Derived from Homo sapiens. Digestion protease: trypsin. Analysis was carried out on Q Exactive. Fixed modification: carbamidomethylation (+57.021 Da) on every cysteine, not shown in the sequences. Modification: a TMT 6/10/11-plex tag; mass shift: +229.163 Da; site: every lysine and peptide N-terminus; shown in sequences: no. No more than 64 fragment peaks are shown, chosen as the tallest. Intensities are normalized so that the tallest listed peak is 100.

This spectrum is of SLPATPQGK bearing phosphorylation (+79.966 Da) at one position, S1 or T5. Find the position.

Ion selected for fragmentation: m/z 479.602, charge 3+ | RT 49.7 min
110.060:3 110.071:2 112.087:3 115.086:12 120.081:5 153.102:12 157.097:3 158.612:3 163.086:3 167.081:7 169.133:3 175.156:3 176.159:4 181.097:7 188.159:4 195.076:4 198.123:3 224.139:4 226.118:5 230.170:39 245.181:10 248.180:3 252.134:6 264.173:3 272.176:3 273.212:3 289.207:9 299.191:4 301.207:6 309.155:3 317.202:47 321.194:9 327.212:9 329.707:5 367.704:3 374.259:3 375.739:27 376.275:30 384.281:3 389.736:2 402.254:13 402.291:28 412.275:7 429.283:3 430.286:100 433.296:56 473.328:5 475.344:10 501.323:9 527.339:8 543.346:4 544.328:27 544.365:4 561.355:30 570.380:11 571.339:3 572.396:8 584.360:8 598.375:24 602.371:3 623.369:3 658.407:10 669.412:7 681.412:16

Result: site T5, SLPAT[+79.9663]PQGK. Fits T5, not S1: b1 at 317.202, b2 at 430.286 and b4 at 598.375.

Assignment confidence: secure, 99%
Matched peaks: 198.123 (PQ-CO internal), 226.118 (PQ internal), 230.170 (tag ion), 289.207 (a1), 317.202 (b1), 321.194 (y4-NH3^2), 329.707 (y4^2), 376.275 (y1), 402.291 (a2), 412.275 (b2-H2O), 430.286 (b2), 433.296 (y2), 527.339 (b3), 543.346 (y3-H2O), 544.328 (y3-NH3), 561.355 (y3), 570.380 (a4), 598.375 (b4), 658.407 (y4), 681.412 (b5-H3PO4)